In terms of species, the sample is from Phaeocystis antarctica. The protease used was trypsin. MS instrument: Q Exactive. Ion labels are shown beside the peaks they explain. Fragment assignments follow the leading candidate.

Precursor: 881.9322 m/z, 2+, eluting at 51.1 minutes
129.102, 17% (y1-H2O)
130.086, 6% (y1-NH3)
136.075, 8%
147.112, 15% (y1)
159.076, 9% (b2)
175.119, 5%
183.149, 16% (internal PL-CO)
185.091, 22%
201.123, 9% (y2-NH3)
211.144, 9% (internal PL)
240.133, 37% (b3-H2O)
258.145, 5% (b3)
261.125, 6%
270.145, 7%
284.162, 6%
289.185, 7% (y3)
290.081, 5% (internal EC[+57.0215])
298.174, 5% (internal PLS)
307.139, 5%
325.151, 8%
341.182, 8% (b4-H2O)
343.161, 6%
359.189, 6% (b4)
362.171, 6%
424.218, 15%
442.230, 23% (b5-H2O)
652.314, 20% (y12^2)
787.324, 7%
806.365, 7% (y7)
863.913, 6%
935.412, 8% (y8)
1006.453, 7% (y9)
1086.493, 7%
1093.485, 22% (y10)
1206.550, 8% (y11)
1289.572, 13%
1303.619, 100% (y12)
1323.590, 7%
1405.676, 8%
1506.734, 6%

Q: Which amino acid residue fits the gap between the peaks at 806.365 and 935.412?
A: The gap amounts to 129.047; the matching residue is glutamate (E) at residue mass 129.043.

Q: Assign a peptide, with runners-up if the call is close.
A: ASVTTPLSAEC[+57.0215]EVEAAK
Reliability: confident

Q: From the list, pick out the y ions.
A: y1, y3, y7, y8, y9, y10, y11 and y12.

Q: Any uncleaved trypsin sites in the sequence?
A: There are none.